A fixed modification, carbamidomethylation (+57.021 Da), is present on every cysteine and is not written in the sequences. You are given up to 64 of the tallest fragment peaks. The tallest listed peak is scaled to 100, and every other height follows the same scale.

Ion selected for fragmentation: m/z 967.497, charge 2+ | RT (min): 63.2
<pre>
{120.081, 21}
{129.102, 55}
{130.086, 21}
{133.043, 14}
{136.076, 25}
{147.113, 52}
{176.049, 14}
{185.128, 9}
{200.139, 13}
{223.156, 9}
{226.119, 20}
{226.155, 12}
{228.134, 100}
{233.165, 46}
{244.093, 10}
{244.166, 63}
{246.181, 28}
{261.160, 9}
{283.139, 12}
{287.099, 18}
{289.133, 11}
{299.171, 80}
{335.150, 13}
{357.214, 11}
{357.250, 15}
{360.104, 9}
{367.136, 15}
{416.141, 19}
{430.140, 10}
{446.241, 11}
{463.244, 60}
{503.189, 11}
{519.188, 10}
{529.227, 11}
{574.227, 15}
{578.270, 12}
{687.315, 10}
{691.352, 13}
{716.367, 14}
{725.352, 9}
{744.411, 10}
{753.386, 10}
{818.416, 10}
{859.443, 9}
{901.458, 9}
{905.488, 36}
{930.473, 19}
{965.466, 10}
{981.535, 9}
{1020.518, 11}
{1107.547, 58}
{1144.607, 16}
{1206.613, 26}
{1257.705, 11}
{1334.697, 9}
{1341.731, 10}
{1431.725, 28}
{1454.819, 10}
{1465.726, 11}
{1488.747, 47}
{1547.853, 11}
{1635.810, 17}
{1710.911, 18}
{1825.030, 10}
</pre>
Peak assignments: y1 +K at 147.113; y3 +CR at 463.244; y4 +D at 578.270; y5 +L at 691.352; y7 +TL at 905.488; y8 +D at 1020.518; y9 +S at 1107.547; y10 +V at 1206.613; y12 +PQ at 1431.725; y12(2+) at 716.367; y13 +G at 1488.747; y14 +F at 1635.810; y14(2+) at 818.416; b2 +(carb)-AL at 228.134; b3 +A at 299.171; b4 +F at 446.241; y1-H2O at 129.102; y1-NH3 at 130.086; y16-H2O(2+) at 901.458; a2 at 200.139; internal-LA at 185.128; internal-PQ at 226.119; internal-GPQ at 283.139; imm F at 120.081; imm C(cam) at 133.043
Top candidate: (carb)-ALAFGPQVSDTLLDCRK
Reliability: 0.99
Also possible: -
Modified residues: carbamylation on the N-terminus
Elemental formula: C83H136N24O27S
Monoisotopic mass: 1932.9727 Da
Share of listed intensity explained: 57%
Measured neutral mass: 1932.979 Da

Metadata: Sample organism: Homo sapiens. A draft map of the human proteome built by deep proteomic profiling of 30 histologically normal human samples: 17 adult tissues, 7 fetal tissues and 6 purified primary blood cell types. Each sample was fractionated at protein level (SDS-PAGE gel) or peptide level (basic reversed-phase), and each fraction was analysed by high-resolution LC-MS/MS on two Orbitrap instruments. Recorded for this sample: clinical group: histologically normal; time: adult; material: monocytes; extract: basic reversed-phase peptide fractionation; method: basic reversed-phase fractionation, LTQ Orbitrap Elite; fraction: 20. Fragmentation mode: HCD.